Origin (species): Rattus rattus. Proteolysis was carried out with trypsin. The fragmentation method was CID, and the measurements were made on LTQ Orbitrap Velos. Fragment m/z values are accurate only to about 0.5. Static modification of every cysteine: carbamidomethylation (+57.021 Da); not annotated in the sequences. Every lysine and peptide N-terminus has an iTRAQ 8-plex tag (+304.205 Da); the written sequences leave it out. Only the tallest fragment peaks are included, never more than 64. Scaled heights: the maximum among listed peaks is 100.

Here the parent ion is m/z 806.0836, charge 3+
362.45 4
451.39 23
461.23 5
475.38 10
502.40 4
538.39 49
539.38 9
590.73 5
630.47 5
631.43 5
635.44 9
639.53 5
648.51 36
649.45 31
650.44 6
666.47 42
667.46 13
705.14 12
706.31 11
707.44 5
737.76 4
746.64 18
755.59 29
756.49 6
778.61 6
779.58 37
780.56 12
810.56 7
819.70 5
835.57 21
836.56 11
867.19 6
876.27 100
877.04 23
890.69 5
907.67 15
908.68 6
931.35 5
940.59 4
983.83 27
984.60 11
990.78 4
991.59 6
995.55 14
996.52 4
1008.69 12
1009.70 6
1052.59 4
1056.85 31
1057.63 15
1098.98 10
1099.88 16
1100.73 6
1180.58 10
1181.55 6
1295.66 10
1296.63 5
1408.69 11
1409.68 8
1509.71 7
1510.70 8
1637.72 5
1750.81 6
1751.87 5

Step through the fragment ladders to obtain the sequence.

The precursor ion at m/z 806.0836 carries charge 3+, so its neutral mass is 2415.229 Da.

Here is the y series, read from the C-terminus and starting from water plus a proton (19.018):
y1 451.39: +432.37 = K(+304.21)
y2 538.39: +87.00 = S
y3 666.47: +128.08 = Q
y4 779.58: +113.11 = L/I
y5 907.67: +128.09 = Q
y6 1008.69: +101.02 = T
Subtracting the last y ion from MH+: 1407.55 = a stretch that the mass alone does not identify

The b series goes from the N-terminus, and its starting value is a proton (1.007):
b1 362.45: +361.44 = G with the terminal +304.21
b2 475.38: +112.93 = L/I
b3 635.44: +160.06 = C(+57.02)
b5 835.57: +200.13 = perhaps A + E, or L/I + S, or T + V (order unknown)
b6 995.55: +159.98 = C(+57.02)
b7 1052.59: +57.04 = G
b8 1180.58: +127.99 = Q
b9 1295.66: +115.08 = D
b10 1408.69: +113.03 = L/I
b11 1509.71: +101.02 = T
b12 1637.72: +128.01 = Q
b13 1750.81: +113.09 = L/I
Going from the last b ion to the whole peptide (MH+ minus water): 647.42 = a stretch that the mass alone does not identify

Combined: GLC[200.13]CGQDLTQLQSK. These steps give only the mass of each gap. Read L as L or I.

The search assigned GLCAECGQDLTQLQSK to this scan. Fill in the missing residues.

AE weighs 200.080, for the gap of 200.13.
Calculated mass 2415.235 Da; observed 2415.229 Da.

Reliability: confident, 99%
Fragment matches:
mz,ion
451.39,y1
538.39,y2
666.47,y3
779.58,y4
907.67,y5
1008.69,y6
362.45,b1
475.38,b2
635.44,b3
835.57,b5
995.55,b6
1052.59,b7
1180.58,b8
1295.66,b9
648.51,b9^2+
1408.69,b10
705.14,b10^2+
1509.71,b11
755.59,b11^2+
1637.72,b12
819.70,b12^2+
1750.81,b13
876.27,b13^2+
983.83,b15^2+
890.69,y5-NH3
990.78,y6-H2O
991.59,y6-NH3
639.53,b9-H2O^2+
746.64,b11-H2O^2+
810.56,b12-H2O^2+
867.19,b13-H2O^2+
539.38,y2 isotope
667.46,y3 isotope
780.56,y4 isotope
836.56,b5 isotope
908.68,y5 isotope
996.52,b6 isotope
1009.70,y6 isotope
1181.55,b8 isotope
1296.63,b9 isotope
1409.68,b10 isotope
1510.70,b11 isotope
1751.87,b13 isotope